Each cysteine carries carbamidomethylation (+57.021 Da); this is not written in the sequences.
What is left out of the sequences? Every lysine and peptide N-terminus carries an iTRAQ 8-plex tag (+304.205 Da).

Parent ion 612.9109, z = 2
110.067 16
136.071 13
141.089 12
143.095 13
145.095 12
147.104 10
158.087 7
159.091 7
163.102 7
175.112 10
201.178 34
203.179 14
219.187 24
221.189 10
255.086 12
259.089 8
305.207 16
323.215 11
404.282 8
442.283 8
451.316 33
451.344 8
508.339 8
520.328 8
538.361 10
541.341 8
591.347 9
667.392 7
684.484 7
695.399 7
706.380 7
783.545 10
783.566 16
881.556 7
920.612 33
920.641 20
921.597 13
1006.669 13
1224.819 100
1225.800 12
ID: HVILGLLR
Probability correct: 0.90
Not ruled out: -
Modified residues: only the fixed ones | Precursor mass error: +4.2 ppm | Matched intensity: 4% | Bond coverage: 2 of 7 | Observed mass: 1223.807 Da
Marked peaks: 684.484 -> y6; 783.545 -> y7; 541.341 -> b2

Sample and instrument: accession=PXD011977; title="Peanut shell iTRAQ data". The sample derives from Arachis hypogaea. Recorded for this sample: run type: fraction series; material: shell; extract: high-pH reversed-phase peptide fraction; itraq channels: mixed treatment conditions. The protein sample was treated with trypsin for digestion. The mass spectrometer used for acquisition was TripleTOF 5600.